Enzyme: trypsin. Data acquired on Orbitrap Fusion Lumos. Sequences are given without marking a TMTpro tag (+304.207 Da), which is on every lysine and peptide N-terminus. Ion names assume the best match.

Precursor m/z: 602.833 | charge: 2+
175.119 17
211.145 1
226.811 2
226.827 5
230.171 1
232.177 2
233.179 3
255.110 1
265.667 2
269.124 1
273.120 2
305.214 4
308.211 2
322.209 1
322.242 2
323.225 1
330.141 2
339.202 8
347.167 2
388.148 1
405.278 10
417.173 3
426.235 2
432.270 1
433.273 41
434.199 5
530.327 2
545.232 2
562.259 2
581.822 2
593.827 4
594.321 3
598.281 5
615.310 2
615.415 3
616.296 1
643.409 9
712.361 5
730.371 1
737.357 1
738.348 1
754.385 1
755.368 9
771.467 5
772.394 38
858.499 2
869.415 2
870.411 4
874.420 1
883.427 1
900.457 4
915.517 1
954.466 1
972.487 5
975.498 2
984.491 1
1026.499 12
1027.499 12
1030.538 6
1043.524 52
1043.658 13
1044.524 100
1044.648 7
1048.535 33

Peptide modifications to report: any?
No, there is none to report.

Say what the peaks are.
175.12 (y1 +R), 347.17 (y3 +GD), 434.20 (y4 +S), 562.26 (y5 +Q), 772.39 (y7 +PL), 433.27 (b1 +Q), 530.33 (b2 +P), 643.41 (b3 +L), 771.47 (b4 +Q), 858.50 (b5 +S), 915.52 (b6 +G), 1030.54 (b7 +D), 273.12 (y2-NH3), 330.14 (y3-NH3), 417.17 (y4-NH3), 545.23 (y5-NH3), 754.39 (y7-H2O), 755.37 (y7-NH3), 405.28 (a1), 615.42 (a3), 593.83 (precursor-H2O^2), 594.32 (precursor-NH3^2), 339.20 (internal-PLQ), 388.15 (internal-QSGD), 426.24 (internal-PLQS), 598.28 (internal-PLQSGD), 305.21 (tag ion)

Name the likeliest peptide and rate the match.
QPLQSGDR, 0.99

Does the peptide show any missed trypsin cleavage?
None.

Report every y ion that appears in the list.
y1, y3, y4, y5 and y7.

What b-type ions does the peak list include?
b1, b2, b3, b4, b5, b6 and b7.